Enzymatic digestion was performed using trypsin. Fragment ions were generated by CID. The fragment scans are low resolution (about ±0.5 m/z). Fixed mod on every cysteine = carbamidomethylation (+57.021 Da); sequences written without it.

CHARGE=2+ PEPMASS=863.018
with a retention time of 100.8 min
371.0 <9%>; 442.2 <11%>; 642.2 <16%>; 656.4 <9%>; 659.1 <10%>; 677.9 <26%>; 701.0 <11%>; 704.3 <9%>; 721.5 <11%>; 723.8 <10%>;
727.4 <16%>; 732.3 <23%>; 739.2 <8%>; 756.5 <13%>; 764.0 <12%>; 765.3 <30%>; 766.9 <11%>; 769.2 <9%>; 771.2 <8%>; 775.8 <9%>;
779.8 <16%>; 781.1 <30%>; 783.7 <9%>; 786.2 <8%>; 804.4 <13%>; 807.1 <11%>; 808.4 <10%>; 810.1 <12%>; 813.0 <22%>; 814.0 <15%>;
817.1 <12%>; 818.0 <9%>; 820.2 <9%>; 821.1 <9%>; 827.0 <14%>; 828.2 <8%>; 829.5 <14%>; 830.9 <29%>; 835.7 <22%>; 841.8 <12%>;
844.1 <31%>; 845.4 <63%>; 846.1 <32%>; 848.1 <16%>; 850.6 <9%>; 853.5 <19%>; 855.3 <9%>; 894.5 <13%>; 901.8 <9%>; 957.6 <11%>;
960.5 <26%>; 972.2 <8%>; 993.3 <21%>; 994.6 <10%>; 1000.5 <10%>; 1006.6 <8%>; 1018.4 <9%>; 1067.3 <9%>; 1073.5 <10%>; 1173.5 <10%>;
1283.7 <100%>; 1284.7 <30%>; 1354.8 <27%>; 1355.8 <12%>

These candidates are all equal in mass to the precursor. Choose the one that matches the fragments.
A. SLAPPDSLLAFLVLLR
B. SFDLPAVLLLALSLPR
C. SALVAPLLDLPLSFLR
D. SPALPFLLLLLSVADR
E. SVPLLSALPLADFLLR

Answer: C (SALVAPLLDLPLSFLR). Ion matches (b and y): 3 for A, 3 for B, 14 for C, 1 for D and 2 for E.

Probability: 99%
Explained peaks: b5+ = 442.2; y12++ = 677.9; y13++ = 727.4; y6+ = 732.3; y7+ = 845.4; y8+ = 960.5; y9+ = 1073.5; y11+ = 1283.7; y11+ isotope = 1284.7; y12+ = 1354.8; y12+ isotope = 1355.8